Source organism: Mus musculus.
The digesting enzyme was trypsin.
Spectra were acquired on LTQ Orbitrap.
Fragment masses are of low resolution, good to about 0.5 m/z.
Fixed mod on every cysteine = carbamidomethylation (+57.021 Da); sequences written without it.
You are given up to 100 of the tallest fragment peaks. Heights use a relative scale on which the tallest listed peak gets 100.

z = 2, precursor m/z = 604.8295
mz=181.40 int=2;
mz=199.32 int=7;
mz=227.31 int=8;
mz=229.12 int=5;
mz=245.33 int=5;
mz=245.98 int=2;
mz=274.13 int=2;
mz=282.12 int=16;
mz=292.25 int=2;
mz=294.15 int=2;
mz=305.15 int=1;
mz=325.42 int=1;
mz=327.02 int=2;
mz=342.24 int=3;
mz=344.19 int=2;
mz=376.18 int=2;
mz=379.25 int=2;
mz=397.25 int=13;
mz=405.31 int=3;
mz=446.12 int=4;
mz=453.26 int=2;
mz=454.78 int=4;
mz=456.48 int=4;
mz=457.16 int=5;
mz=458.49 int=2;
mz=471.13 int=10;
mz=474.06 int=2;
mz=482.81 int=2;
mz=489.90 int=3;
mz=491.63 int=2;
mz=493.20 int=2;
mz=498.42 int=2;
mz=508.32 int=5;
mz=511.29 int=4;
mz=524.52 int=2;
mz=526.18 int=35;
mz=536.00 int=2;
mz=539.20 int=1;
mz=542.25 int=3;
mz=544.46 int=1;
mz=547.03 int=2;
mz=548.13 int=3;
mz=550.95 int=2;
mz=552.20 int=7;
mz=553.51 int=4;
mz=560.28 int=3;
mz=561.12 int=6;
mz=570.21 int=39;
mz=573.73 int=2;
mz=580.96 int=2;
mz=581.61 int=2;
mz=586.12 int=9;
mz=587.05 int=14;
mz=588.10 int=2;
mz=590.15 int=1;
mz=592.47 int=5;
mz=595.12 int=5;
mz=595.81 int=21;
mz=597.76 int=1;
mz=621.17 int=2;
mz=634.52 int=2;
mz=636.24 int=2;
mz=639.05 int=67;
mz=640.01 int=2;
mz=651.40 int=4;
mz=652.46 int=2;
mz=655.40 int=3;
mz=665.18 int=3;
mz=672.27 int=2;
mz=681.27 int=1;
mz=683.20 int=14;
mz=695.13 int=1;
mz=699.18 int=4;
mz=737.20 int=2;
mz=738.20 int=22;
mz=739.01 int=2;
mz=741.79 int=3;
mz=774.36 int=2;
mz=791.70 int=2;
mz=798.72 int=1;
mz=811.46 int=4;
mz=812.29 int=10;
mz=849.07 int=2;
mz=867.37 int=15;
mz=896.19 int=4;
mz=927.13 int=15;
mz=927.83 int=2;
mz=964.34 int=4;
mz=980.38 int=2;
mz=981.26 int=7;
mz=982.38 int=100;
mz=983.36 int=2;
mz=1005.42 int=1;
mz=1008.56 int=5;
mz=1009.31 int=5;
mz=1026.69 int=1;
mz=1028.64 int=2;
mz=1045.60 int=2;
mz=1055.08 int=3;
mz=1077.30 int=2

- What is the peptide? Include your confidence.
  LIDEVIEDTR(+6)
P(correct): 99%

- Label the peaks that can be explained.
  282.12 y(2) +TR(+6) | 397.25 y(3) +D | 526.18 y(4) +E | 639.05 y(5) +I | 738.20 y(6) +V | 867.37 y(7) +E | 982.38 y(8) +D | 342.24 b(3) +LID | 471.13 b(4) +E | 570.21 b(5) +V | 683.20 b(6) +I | 812.29 b(7) +E | 927.13 b(8) +D | 621.17 y(5)-H2O | 964.34 y(8)-H2O | 453.26 b(4)-H2O | 552.20 b(5)-H2O | 665.18 b(6)-H2O | 542.25 a(5) | 595.81 precursor-H2O++ | 640.01 y(5) 13C | 739.01 y(6) 13C | 983.36 y(8) 13C